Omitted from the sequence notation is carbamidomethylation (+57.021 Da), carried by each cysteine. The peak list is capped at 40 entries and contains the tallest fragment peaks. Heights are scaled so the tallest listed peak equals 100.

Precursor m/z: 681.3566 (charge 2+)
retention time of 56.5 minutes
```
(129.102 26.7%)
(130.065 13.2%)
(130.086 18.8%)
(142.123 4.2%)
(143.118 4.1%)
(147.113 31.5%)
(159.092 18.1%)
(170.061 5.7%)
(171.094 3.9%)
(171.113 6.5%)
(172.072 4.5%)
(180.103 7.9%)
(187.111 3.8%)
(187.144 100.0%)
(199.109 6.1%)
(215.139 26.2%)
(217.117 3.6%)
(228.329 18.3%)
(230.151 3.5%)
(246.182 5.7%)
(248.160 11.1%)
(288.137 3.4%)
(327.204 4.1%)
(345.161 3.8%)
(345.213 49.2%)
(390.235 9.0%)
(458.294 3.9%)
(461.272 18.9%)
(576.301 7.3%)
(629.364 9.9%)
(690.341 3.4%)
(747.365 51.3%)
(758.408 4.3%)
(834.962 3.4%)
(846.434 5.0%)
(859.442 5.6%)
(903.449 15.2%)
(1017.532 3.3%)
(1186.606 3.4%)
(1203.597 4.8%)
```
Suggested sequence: LVM[Oxidation]VGVGNDAGSVK
Chance of being right: 99%
Also possible: none in contention
Monoisotopic mass: 1360.7021 Da
Intensity explained: 36%
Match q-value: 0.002
Taxon: Kingella kingae
Termini: one end was not made by the enzyme
What each peak is: 747.365 = y8 | 147.113 = y1 | 129.102 = y1-18 | 461.272 = y5 | 130.086 = y1-17 | 903.449 = y10 | 390.235 = y4 | 576.301 = y6 | 246.182 = y2 | 846.434 = y9 | 690.341 = y7

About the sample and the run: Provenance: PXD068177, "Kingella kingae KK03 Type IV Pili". Origin (species): Kingella kingae PYKK081. Conditions of this sample: strain: KK03; genotype: wild type; material: purified type IV pili; medium: chocolate agar. Protein digestion was performed with trypsin. Mass spectrometer used: Orbitrap Exploris 480.